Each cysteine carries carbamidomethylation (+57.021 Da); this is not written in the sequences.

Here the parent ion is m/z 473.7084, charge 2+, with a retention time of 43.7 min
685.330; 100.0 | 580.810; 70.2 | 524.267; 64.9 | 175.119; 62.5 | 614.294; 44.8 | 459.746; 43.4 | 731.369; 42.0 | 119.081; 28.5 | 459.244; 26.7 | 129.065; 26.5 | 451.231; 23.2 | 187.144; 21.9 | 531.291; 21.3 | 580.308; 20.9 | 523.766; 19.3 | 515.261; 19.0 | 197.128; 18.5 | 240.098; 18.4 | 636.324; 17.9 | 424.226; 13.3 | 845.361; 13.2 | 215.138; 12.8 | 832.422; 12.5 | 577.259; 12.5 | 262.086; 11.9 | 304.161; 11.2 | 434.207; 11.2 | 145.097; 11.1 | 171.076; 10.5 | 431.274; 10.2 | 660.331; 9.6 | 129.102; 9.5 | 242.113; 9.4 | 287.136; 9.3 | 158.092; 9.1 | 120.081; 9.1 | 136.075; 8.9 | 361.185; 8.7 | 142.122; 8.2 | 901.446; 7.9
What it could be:
- TCAYFER (confident, 99%)
Modified residues: only the fixed ones; Calculated monoisotopic mass: 945.4015 Da; Precursor error: +0.8 ppm; Intensity explained: 35%; Peptide ends: one end was not made by the enzyme
Fragment annotation: 120.08 -> immonium F | 136.08 -> immonium Y | 158.09 -> y1-NH3 | 175.12 -> y1 | 262.09 -> b2 | 287.14 -> y2-NH3 | 304.16 -> y2 | 434.21 -> y3-NH3 | 451.23 -> y3 | 614.29 -> y4 | 685.33 -> y5 | 845.36 -> y6

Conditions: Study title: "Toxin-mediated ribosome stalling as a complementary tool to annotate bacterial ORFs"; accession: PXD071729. The sample analysed here came from Mycobacterium tuberculosis H37Rv. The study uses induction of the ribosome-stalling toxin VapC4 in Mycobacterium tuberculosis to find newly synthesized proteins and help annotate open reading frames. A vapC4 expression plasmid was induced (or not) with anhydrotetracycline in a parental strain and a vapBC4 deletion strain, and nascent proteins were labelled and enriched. Proteolysis: trypsin. Tandem mass spectra were obtained on Orbitrap Eclipse.